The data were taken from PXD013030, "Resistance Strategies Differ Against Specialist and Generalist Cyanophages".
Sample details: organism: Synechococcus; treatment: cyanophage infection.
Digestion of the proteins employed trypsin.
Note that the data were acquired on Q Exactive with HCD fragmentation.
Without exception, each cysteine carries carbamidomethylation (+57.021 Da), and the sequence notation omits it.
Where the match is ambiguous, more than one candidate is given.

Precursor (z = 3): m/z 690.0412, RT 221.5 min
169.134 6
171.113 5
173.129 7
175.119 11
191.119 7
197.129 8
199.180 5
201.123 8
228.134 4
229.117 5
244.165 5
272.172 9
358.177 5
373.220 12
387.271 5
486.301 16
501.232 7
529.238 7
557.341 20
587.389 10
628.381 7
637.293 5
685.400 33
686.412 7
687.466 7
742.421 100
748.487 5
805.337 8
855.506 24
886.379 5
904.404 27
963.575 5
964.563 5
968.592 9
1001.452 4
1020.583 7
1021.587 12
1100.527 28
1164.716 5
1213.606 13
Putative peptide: AFN[Deamidated]DAGIDVPVILGGAALTPR
ID confidence: 85%
Also possible: something unlisted (15%)
PTMs: deamidation on N3; Monoisotopic mass: 2067.1001 Da; Precursor error: +0.8 ppm; Explained intensity: 77%; Bonds covered: 13 of 20
Annotated peaks: 169.134 [VP-CO internal], 171.113 [GI internal], 175.119 [y1], 191.119 [a2], 197.129 [VP internal], 201.123 [ID-CO internal], 228.134 [LGG internal], 229.117 [ID internal], 272.172 [y2], 373.220 [y3], 486.301 [y4], 557.341 [y5], 628.381 [y6], 685.400 [y7], 742.421 [y8], 805.337 [b8], 855.506 [y9], 904.404 [b9], 968.592 [y10], 1001.452 [b10], 1100.527 [b11], 1164.716 [y12], 1213.606 [b12]